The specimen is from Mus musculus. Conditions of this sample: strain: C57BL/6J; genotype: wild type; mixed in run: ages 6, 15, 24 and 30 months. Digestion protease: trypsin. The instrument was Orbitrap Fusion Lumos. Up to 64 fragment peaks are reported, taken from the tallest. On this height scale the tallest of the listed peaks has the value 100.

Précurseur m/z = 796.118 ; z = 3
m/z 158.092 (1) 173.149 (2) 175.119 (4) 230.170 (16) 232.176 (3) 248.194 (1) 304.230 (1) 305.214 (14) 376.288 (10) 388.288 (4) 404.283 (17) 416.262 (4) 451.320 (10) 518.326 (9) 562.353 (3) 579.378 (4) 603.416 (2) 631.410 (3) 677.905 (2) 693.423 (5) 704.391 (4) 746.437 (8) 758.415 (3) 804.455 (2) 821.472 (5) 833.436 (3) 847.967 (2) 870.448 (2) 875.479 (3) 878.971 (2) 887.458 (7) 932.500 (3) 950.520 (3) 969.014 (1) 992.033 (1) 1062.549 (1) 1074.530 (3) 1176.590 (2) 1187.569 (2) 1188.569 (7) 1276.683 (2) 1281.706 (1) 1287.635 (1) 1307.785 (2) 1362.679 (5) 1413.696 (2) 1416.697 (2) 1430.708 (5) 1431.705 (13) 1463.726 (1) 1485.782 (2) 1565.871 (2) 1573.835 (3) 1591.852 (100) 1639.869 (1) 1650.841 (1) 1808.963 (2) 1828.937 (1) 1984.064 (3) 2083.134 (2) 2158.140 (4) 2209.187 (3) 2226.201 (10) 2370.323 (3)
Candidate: (+304.21)-VNIDEK(+304.21)EEQNQK(+304.21)
Match confidence: firm
Molecular formula: C84[13C]21H175N21[15N]6O34
Cleavages seen: 11 of 11
Precursor neutral mass: 2385.332 Da
Ion assignments: [(404.283, "b1"), (305.214, "cleaved tag"), (451.320, "y1"), (376.288, "a1"), (518.326, "b2"), (746.437, "b4"), (693.423, "y3"), (821.472, "y4"), (579.378, "y2"), (631.410, "b3"), (562.353, "y2-17"), (950.520, "y5"), (875.479, "b5"), (804.455, "y4-17"), (1565.871, "b8"), (603.416, "a3"), (1307.785, "b6"), (992.033, "y11^2")]